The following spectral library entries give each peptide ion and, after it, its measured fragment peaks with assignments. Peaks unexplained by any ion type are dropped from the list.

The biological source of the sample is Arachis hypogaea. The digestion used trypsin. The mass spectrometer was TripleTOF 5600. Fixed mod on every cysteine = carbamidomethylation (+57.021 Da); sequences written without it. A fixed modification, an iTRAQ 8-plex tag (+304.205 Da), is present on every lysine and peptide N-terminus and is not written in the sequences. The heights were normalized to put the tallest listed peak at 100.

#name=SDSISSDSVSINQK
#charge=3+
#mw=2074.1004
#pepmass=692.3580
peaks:
{392.241, 28} = b1+; {451.310, 97} = y1+; {507.267, 84} = b2+; {562.346, 49} = y2-NH3+; {576.295, 36} = b3-H2O+; {579.378, 36} = y2+; {594.294, 98} = b3+; {676.398, 34} = y3-NH3+
{707.395, 100} = b4+; {776.403, 33} = b5-H2O+; {794.414, 22} = b5+; {876.500, 38} = y5-NH3+; {893.549, 49} = y5+; {996.483, 85} = b7+; {1065.509, 36} = b8-H2O+; {1083.496, 20} = b8+
{1182.567, 25} = b9+; {1251.612, 39} = b10-H2O+
Probability: 99%

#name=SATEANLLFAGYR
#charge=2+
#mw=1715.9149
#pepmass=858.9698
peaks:
{136.075, 34} = imm(Y); {175.119, 62} = y1+; {305.211, 34} = cleaved tag; {392.240, 97} = b1+; {463.280, 49} = b2+; {466.246, 40} = y4+; {613.311, 72} = y5+; {693.385, 38} = b4+
{726.390, 40} = y6+; {878.455, 68} = b6+; {953.526, 41} = y8+; {991.545, 46} = b7+; {1024.576, 100} = y9+; {1104.605, 40} = b8+; {1153.586, 38} = y10+; {1254.633, 66} = y11+
{1322.708, 28} = b10+; {1325.688, 35} = y12+
Probability: 99%

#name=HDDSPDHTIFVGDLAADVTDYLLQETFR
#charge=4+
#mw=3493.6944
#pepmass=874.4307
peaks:
{110.073, 33} = imm(H); {136.075, 62} = imm(Y); {175.121, 49} = y1+; {201.125, 28} = int. VT; {322.189, 34} = y2+; {552.278, 50} = y4+; {596.270, 64} = b8-H2O++; {652.801, 28} = b9-H2O++
{663.313, 26} = y5-NH3+; {672.333, 31} = b3+; {680.349, 65} = y5+; {735.339, 34} = b10++; {793.419, 76} = y6+; {870.899, 100} = b13++; {906.508, 52} = y7+; {971.439, 31} = b6+
{1056.016, 43} = b17++; {1069.567, 55} = y8+; {1108.494, 47} = b7+; {1184.574, 38} = y9+; {1209.552, 62} = b8+; {1285.654, 53} = y10+; {1304.642, 42} = b9-H2O+; {1322.624, 59} = b9+
{1451.667, 22} = b10-H2O+; {1740.801, 41} = b13+
Probability: 99%

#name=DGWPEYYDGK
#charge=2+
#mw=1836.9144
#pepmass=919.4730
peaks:
{420.241, 87} = b1+; {451.310, 34} = y1+; {477.255, 53} = b2+; {508.333, 79} = y2+; {635.338, 96} = a3+; {645.341, 17} = b3-H2O+; {663.334, 43} = b3+; {786.430, 18} = y4+
{871.413, 15} = b5-H2O+; {949.482, 24} = y5+; {1175.594, 100} = y7+; {1330.603, 48} = b8+
Probability: 99%